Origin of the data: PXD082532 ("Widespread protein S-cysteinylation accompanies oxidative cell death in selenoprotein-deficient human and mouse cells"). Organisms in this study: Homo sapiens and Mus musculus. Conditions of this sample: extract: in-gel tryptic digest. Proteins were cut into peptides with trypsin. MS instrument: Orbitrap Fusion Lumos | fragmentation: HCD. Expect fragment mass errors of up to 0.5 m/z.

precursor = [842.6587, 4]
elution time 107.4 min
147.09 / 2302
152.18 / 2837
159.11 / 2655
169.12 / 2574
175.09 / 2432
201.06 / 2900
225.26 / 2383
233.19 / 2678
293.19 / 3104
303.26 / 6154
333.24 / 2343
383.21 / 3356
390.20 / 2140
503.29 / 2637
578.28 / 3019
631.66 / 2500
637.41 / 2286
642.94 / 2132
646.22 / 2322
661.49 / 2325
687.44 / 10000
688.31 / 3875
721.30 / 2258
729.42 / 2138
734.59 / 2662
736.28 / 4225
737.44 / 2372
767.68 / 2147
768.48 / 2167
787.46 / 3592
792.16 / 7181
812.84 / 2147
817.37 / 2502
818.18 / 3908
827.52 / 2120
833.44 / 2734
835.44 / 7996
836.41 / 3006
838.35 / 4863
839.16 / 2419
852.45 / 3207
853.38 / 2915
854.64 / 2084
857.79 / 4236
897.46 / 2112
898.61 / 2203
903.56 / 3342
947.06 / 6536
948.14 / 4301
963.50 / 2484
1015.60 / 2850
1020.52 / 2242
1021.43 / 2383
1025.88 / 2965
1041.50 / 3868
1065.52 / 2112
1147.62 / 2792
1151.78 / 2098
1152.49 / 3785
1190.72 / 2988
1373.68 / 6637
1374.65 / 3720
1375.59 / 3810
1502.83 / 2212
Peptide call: (ac)-HLNDDVVKIDFEDVIAEPEGTHSFDGIWK
Confidence: 70%
Neutral mass: 3366.606 Da
Fragment ions: 687.44 [y12++]; 835.44 [b7+]; 792.16 [b13++]; 1373.68 [y12+]; 838.35 [precursor-H2O++++]; 736.28 [b6+]; 1375.59 [b24++]; 1374.65 [y12+ isotope]; 787.46 [y14++]; 383.21 [y6++]; 852.45 [y7+]; 293.19 [b2+]; 836.41 [b7+ isotope]; 1025.88 [y27+++]; 1015.60 [y18++]; 152.18 [a1+]; 1147.62 [y10+]; 734.59 [b12++]; 159.11 [imm. W]; 503.29 [y4+]; 817.37 [b7-H2O+]; 963.50 [b8+]; 737.44 [b6+ isotope]; 333.24 [y2+]; 147.09 [y1+]; 637.41 [b5+]; 1502.83 [y13+]; 390.20 [b3-NH3+]